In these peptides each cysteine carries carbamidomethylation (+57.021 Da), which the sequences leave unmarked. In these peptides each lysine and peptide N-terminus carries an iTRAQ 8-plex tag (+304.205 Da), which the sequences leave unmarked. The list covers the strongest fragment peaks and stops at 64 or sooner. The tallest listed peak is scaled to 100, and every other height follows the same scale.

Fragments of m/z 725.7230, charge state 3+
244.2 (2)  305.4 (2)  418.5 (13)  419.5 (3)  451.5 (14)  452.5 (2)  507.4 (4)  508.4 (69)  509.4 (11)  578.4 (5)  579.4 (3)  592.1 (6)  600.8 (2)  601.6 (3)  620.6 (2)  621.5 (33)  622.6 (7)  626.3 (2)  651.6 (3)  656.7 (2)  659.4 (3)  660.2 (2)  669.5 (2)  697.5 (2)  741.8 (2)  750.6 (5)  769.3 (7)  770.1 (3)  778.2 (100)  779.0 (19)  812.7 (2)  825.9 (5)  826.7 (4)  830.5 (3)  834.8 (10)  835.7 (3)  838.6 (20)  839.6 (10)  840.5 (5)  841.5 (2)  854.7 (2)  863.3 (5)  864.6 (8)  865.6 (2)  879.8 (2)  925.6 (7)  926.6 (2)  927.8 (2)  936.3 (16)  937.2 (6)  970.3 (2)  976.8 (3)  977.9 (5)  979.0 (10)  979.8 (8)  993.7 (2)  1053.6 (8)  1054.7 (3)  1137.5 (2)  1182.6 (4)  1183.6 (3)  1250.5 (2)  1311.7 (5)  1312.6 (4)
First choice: ICFLSQEENELGK [very high]
Modifications: only the fixed ones
Precursor error: -1.4 ppm
Matched intensity: 70%
From protein: Islet cell autoantigen 1 (Ica1, Q63054)
Stretches of unproven order: F3-L4
Identified fragments:
- 778.2: b10 2+
- 508.4: y2
- 621.5: y3
- 838.6: b4
- 451.5: y1
- 418.5: b1
- 509.4: y2 M+1
- 839.6: b4 M+1
- 834.8: b11 2+
- 1053.6: b6
- 864.6: y5
- 622.6: y3 M+1
- 925.6: b5
- 1311.7: b8
- 578.4: b2
- 750.6: y4
- 1182.6: b7
- 1312.6: b8 M+1
- 1054.7: b6 M+1
- 1183.6: b7 M+1
- 419.5: b1 M+1
- 452.5: y1 M+1
- 865.6: y5 M+1
- 879.8: y12 2+
- 697.5: a3
- 993.7: y6
- 926.6: b5 M+1

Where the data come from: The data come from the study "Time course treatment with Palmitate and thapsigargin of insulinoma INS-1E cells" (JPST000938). This sample is of Rattus rattus origin. Sample details: material: INS-1E insulinoma cells; strain: INS-1E. Proteins were proteolysed with trypsin. Measured on LTQ Orbitrap Velos (CID). Fragment tolerance: 0.5 m/z.